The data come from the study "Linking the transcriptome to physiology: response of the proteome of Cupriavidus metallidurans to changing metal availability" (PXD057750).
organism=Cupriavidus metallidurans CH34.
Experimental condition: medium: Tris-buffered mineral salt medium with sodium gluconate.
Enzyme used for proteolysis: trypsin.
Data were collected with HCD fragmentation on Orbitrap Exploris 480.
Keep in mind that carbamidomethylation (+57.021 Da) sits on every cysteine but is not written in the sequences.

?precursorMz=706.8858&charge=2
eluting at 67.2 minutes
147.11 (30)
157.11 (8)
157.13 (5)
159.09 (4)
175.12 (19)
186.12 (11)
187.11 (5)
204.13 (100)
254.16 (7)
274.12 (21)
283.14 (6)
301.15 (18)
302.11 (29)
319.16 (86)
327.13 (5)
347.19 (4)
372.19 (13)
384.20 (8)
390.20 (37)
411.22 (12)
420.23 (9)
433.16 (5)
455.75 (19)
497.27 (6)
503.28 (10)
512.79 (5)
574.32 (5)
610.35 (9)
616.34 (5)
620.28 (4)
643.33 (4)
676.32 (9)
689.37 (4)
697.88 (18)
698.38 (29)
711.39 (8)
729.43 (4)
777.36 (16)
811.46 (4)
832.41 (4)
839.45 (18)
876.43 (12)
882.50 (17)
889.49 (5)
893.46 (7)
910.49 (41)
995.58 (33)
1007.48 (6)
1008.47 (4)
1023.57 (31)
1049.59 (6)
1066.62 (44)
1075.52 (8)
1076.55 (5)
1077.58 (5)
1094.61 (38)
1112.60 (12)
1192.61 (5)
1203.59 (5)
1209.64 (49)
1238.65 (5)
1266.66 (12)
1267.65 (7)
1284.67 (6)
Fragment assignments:
mz,ion
147.11,y1+
204.13,y2+
319.16,y3+
390.20,y4+
503.28,y5+
574.32,y6+
254.16,b2+
610.35,b5+
711.39,b6+
839.45,b7+
420.23,b7++
910.49,b8+
455.75,b8++
1023.57,b9+
1094.61,b10+
1209.64,b11+
1266.66,b12+
186.12,y2-H2O+
187.11,y2-NH3+
301.15,y3-H2O+
372.19,y4-H2O+
1238.65,y12-H2O+
347.19,b6-H2O++
411.22,b7-H2O++
893.46,b8-NH3+
1077.58,b10-NH3+
1192.61,b11-NH3+
811.46,a7+
882.50,a8+
995.58,a9+
1066.62,a10+
697.88,p-H2O++
159.09,W immonium
698.38,p-H2O++ M+1
Rank 1: RPGWLTQALAN[Deamidated]GK
How sure: near certain, 99%
Other candidates: none
Precursor error: -0.1 ppm; Matched intensity: 75%; Bonds covered: 9 of 12; Protein: Histone-like nucleoid-structuring protein HNS-like: transcriptional regulator (stpA, Q1LH27); Protein positions: 82-94; Species: Cupriavidus metallidurans; Residues whose order the peaks leave open: R1-P2, G3-L5